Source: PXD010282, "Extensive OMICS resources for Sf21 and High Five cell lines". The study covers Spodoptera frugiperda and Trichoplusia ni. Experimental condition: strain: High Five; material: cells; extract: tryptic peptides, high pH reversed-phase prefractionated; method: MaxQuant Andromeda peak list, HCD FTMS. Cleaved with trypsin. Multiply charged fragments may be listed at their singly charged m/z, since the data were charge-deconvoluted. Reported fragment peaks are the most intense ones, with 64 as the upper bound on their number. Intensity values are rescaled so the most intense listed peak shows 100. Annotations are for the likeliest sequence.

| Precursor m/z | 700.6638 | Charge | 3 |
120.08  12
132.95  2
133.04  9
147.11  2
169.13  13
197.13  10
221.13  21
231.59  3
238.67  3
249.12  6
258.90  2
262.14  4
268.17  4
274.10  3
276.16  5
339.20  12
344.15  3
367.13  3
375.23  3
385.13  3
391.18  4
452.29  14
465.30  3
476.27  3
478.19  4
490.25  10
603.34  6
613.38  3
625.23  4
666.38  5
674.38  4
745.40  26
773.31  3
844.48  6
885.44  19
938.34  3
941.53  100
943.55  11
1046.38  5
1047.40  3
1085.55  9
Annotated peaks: y1+ +K = 147.11, y2+ +E = 276.16, y3+ +D = 391.18, y4+ +V = 490.25, y5+ +I = 603.34, y6+ +A = 674.38, y7+ +A = 745.40, y8+ +V = 844.48, y9+ +P = 941.53, b2+ +TF = 249.12, b5+ +TDC(+57.02) = 625.23, b8+ +FNC(+57.02) = 1046.38, a2+ = 221.13, int PV-CO = 169.13, int PV = 197.13, int PVA = 268.17, int PVAA = 339.20, int VDE = 344.15, int PVAAI = 452.29, imm(F) = 120.08, imm(C(cam)) = 133.04
Rank 1: TFTDC(+57.02)FNC(+57.02)LPVAAIVDEK
Match probability: 99%
Modifications: carbamidomethylation on C5 and carbamidomethylation on C8 | Calculated monoisotopic mass: 2098.9704 Da | Error: -0.4 ppm | Cleavages seen: 12 of 17 | Taxon: Spodoptera frugiperda | Measured neutral mass: 2098.970 Da